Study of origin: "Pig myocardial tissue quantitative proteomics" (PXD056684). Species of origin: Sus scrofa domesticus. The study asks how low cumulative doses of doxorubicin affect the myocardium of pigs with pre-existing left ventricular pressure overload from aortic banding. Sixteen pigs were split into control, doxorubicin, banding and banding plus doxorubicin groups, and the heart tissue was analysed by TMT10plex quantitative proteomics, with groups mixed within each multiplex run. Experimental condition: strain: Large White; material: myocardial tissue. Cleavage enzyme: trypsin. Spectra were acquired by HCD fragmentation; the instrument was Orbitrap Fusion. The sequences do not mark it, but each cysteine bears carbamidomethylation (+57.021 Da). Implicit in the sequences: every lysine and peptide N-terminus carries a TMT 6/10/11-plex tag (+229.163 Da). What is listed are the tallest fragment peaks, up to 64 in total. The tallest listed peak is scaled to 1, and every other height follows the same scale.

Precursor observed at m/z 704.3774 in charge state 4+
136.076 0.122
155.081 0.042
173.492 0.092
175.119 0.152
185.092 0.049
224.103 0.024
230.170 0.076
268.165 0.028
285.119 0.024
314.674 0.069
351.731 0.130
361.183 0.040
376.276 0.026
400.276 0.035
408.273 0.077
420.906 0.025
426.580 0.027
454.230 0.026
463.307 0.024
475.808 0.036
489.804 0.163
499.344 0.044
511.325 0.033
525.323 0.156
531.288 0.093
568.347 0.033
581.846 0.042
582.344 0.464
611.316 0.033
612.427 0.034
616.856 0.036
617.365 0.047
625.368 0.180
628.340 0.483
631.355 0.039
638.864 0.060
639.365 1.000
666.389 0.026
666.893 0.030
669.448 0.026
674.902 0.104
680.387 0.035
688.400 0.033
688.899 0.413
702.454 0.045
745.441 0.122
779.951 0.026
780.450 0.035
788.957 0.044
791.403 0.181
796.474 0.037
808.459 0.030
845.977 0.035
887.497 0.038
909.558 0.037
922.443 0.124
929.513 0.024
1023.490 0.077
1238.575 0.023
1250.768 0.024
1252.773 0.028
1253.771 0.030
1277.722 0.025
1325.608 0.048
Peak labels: 175.12 y1 +R, 361.18 y3 +AD, 531.29 y5 +GI, 628.34 y6 +P, 314.67 y6^2+, 791.40 y7 +Y, 922.44 y8 +M, 1023.49 y9 +T, 1238.58 y12 +GGT, 1325.61 y13 +S, 702.45 b2 +KD, 351.73 b2^2+, 408.27 b3^2+ +L, 489.80 b4^2+ +Y, 525.32 b5^2+ +A, 582.34 b6^2+ +N, 1277.72 b7 +N, 639.37 b7^2+, 688.90 b8^2+ +V, 745.44 b9^2+ +L, 788.96 b10^2+ +S, 845.98 b12^2+ +GG, 611.32 y6-NH3, 680.39 b8-NH3^2+, 779.95 b10-H2O^2+, 780.45 b10-NH3^2+, 808.46 b11-H2O^2+, 887.50 b13-H2O^2+, 155.08 internal PG, 268.17 internal PGI, 454.23 internal PGIAD, 136.08 imm. Y, 230.17 whole tag
Top hit: KDLYANNVLSGGTTMYPGIADR
Estimated confidence: near certain, 99%
Modified residues: only the fixed ones
Elemental formula: C118[13C]8H202N30[15N]2O38S
Mass error: +0.6 ppm
Explained intensity: 77%
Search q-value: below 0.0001